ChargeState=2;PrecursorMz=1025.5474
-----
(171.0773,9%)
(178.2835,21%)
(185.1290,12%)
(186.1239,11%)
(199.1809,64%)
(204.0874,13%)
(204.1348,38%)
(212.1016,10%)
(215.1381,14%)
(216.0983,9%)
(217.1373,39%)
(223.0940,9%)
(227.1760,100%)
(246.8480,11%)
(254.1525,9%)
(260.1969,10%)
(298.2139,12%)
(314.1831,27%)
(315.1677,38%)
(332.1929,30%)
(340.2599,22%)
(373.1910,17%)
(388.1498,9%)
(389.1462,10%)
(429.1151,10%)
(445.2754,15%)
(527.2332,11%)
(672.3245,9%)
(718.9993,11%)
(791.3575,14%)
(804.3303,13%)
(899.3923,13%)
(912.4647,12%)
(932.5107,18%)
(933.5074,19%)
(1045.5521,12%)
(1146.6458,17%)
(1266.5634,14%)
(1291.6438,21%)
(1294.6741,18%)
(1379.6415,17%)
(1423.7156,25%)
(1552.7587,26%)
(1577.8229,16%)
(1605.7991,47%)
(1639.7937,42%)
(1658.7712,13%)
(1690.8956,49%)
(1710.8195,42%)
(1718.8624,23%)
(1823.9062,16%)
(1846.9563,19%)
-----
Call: LLIASEETYRDLSNIQGK (prob. 0.99)
Modified residues: none
Calculated monoisotopic mass: 2049.0742 Da
Bond coverage: 10 of 17
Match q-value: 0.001
Observed mass: 2049.080 Da
Residues whose order the peaks leave open: T8-D11, L12-N14, G17-K18
Identified fragments:
-----
(171.0773,9%) "n/a"
(178.2835,21%) "n/a"
(185.1290,12%) "int. IA"
(186.1239,11%) "y2-H2O"
(199.1809,64%) "a2"
(204.0874,13%) "n/a"
(204.1348,38%) "y2"
(212.1016,10%) "n/a"
(215.1381,14%) "n/a"
(216.0983,9%) "n/a"
(217.1373,39%) "n/a"
(223.0940,9%) "n/a"
(227.1760,100%) "b2"
(246.8480,11%) "n/a"
(254.1525,9%) "n/a"
(260.1969,10%) "n/a"
(298.2139,12%) "int. LIA"
(314.1831,27%) "y3-H2O"
(315.1677,38%) "y3-NH3"
(332.1929,30%) "y3"
(340.2599,22%) "b3"
(373.1910,17%) "n/a"
(388.1498,9%) "n/a"
(389.1462,10%) "n/a"
(429.1151,10%) "n/a"
(445.2754,15%) "y4"
(527.2332,11%) "n/a"
(672.3245,9%) "n/a"
(718.9993,11%) "n/a"
(791.3575,14%) "n/a"
(804.3303,13%) "n/a"
(899.3923,13%) "n/a"
(912.4647,12%) "y16²⁺"
(932.5107,18%) "n/a"
(933.5074,19%) "n/a"
(1045.5521,12%) "n/a"
(1146.6458,17%) "n/a"
(1266.5634,14%) "n/a"
(1291.6438,21%) "b11"
(1294.6741,18%) "y11"
(1379.6415,17%) "n/a"
(1423.7156,25%) "y12"
(1552.7587,26%) "y13"
(1577.8229,16%) "a14"
(1605.7991,47%) "b14"
(1639.7937,42%) "y14"
(1658.7712,13%) "n/a"
(1690.8956,49%) "n/a"
(1710.8195,42%) "y15"
(1718.8624,23%) "n/a"
(1823.9062,16%) "y16"
(1846.9563,19%) "b16"
-----

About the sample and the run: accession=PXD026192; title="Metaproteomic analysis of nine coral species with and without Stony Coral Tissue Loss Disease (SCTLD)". Sample details: organism: Pseudodiploria clivosa; material: coral nubbin (tissue with skeleton). Digestion protease: trypsin. Data were collected on Orbitrap Fusion Lumos.